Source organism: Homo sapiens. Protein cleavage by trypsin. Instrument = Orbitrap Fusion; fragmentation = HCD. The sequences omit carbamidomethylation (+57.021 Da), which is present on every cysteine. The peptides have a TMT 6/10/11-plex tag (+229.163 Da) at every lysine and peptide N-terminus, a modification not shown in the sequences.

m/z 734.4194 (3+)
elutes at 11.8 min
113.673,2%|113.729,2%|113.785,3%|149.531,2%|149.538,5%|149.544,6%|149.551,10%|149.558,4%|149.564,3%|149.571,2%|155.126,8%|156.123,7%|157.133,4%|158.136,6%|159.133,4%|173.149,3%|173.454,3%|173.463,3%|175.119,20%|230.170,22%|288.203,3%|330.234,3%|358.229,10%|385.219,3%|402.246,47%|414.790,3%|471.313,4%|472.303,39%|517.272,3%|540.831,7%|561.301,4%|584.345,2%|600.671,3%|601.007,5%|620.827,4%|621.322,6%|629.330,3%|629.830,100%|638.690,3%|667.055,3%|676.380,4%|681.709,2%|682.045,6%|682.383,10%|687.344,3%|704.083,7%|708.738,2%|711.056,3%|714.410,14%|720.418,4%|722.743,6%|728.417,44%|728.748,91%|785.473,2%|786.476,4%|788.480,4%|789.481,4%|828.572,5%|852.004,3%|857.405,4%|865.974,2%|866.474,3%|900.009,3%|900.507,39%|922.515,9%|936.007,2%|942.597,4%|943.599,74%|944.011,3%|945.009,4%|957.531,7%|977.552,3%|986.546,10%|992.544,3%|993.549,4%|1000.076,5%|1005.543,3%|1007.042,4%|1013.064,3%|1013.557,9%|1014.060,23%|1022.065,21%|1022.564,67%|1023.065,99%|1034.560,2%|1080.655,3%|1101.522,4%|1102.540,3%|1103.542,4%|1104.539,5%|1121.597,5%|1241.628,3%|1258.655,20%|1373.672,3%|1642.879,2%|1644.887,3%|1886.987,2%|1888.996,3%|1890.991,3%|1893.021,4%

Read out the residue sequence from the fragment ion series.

Given a precursor m/z of 734.4194 and a charge of 3+, the neutral mass equals 2200.236 Da.

y fragments, read from the C-terminus, starting with one water and one proton (19.018):
y1 175.119: +156.101 = R
y2 288.203: +113.084 = L/I
y3 402.246: +114.043 = N
y4 517.272: +115.026 = D
y6 1034.560: +517.288 = a gap that fits C(+57.02) + K(+229.16) (order open)
y7 1121.597: +87.037 = S
y8 1258.655: +137.058 = H
y9 1373.672: +115.017 = D
Difference between MH+ and the last y ion: 827.57 = an unassigned stretch

b ions in order from the N-terminus, measured from a proton (1.007):
b1 358.229: +357.222 = Q with the terminal +229.16
b2 471.313: +113.084 = L/I
b3 828.572: +357.259 = K(+229.16)
b4 943.599: +115.027 = D
b5 1080.655: +137.056 = H

Partial sequence: QLKDHS(517.288 Da)DNLR. L = Leu or Ile.

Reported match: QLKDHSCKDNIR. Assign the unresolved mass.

Gap 517.288 -> C[+57.0215]K[+229.1629] (517.289)
The peptide's calculated mass is 2200.236 Da.

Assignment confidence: confident, 99%
Fragment ions:
175.12  y1+
230.17  cleaved tag
288.20  y2+
330.23  a1+
358.23  b1+
385.22  y3-NH3+
402.25  y3+
414.79  b3++
471.31  b2+
472.30  b4++
517.27  y4+
540.83  b5++
561.30  y7++
584.35  b6++
620.83  y8-H2O++
621.32  y8-NH3++
629.83  y8++
687.34  y9++
728.42  p-H2O+++
728.75  p-NH3+++
828.57  b3+
865.97  y10++
866.47  y10++ iso1
900.51  b9++
922.52  y11++
943.60  b4+
957.53  b10++
1014.06  b11++
1034.56  y6+
1080.66  b5+
1121.60  y7+
1241.63  y8-NH3+
1258.66  y8+
1373.67  y9+